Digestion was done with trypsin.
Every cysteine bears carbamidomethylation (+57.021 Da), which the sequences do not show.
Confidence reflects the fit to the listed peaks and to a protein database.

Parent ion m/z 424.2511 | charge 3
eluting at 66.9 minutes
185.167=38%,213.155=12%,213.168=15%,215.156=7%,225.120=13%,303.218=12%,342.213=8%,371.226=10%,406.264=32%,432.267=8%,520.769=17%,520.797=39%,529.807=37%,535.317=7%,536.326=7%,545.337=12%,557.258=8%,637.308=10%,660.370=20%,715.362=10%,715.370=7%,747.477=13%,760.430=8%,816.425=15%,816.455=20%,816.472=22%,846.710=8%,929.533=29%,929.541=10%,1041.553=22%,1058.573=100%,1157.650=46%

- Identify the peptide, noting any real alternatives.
  LVELGVDIEKR [high, 99%]

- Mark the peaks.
  a2 = 185.167, y2 = 303.218, IEK internal = 371.226, y9-H2O²⁺ = 520.797, y4 = 545.337, y5 = 660.370, y7 = 816.455, y8 = 929.541, y9-NH3 = 1041.553, y9 = 1058.573, y10 = 1157.650

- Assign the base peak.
  For m/z 1058.573, the assignment is y9: the last 9 residues (ELGVDIEKR), charge 1+.

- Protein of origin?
  Ferritin (D915_003631, A0A2H1CIR0), residues 98 to 108.

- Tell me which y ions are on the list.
  y2, y4, y5, y7, y8, y9 and y10.